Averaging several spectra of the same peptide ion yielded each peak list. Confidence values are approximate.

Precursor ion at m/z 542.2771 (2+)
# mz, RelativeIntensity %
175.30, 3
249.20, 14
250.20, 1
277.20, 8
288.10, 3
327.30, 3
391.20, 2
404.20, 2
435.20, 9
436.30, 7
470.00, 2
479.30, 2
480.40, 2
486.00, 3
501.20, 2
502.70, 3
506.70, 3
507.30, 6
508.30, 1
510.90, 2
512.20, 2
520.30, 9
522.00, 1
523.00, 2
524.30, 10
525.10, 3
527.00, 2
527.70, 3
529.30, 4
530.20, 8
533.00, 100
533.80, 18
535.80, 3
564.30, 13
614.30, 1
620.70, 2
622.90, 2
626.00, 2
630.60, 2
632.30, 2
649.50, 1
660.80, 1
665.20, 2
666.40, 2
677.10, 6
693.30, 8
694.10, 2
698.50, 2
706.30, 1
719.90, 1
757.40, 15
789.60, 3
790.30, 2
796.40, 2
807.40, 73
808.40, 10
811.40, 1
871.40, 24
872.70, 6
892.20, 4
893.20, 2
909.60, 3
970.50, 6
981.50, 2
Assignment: LYNEEFLR (prob. 99%)
Chemical formula: C50H74N12O15
Theoretical neutral mass: 1082.5397 Da
Share of listed intensity explained: 59%
Cleavages seen: 7 of 7
Source protein: Cysteine synthase 2 (cys12, P87131)
Organism: Schizosaccharomyces pombe
Order taken from the database: none
Ion assignments:
175.30 → y1
249.20 → a2
277.20 → b2
288.10 → y2
404.20 → y6^2+
435.20 → y3
486.00 → y7^2+
520.30 → b4
533.00 → precursor-18^2+
564.30 → y4
693.30 → y5
807.40 → y6
808.40 → y6 M+1
909.60 → b7
970.50 → y7

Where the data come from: Species sampled: Schizosaccharomyces pombe. Fragmentation: CID. Fragment tolerance: 0.5 m/z.